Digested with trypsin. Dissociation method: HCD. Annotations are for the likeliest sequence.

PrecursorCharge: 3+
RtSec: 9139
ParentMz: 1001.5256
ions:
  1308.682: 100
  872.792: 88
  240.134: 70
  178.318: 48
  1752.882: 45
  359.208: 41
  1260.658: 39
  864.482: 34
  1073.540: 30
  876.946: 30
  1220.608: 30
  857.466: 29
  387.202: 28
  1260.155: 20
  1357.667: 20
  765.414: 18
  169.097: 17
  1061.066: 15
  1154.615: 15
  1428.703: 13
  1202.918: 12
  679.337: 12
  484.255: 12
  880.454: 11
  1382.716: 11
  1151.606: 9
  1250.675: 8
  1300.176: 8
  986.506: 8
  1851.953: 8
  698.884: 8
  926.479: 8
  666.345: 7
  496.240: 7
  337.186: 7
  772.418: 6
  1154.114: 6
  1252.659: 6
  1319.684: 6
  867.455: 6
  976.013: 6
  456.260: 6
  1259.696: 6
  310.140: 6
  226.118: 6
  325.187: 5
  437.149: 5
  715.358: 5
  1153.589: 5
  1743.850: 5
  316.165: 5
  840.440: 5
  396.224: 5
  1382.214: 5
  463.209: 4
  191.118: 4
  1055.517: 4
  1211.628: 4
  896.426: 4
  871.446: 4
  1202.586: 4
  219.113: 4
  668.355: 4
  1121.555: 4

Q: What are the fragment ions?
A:
  463.209 y(4)
  857.466 y(8)
  986.506 y(9)
  1073.540 y(10)
  1220.608 y(11)
  1357.667 y(12)
  679.337 y(12)^2+
  1428.703 y(13)
  1752.882 y(16)
  876.946 y(16)^2+
  1851.953 y(17)
  926.479 y(17)^2+
  976.013 y(18)^2+
  1061.066 y(20)^2+
  1154.114 y(22)^2+
  1211.628 y(23)^2+
  1260.155 y(24)^2+
  1308.682 y(25)^2+
  1382.214 y(26)^2+
  169.097 b(2)
  240.134 b(3)
  387.202 b(4)
  484.255 b(5)
  1151.606 b(12)
  1250.675 b(13)
  840.440 y(8)-NH3
  1300.176 y(25)-NH3^2+
  359.208 a(4)
  456.260 a(5)
  191.118 internal AF-CO
  219.113 internal AF
  226.118 internal PQ
  310.140 internal PPD
  316.165 internal AFP
  325.187 internal VPQ
  396.224 internal PQVA
  496.240 internal PPDSV
  1154.615 y(22)^2+ 13C
  1260.658 y(24)^2+ 13C
  1382.716 y(26)^2+ 13C

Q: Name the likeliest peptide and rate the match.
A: PAAFPPDSVGLVVPQVAHFSEPLALAC[Carbamidomethyl]GR
P(correct): 0.99
Other contenders: none close

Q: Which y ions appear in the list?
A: y4, y8, y9, y10, y11, y12, y13, y16, y17, y18, y20, y22, y23, y24, y25 and y26.

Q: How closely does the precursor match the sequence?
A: That is an error of +2.2 ppm, since the calculated m/z is 1001.5234.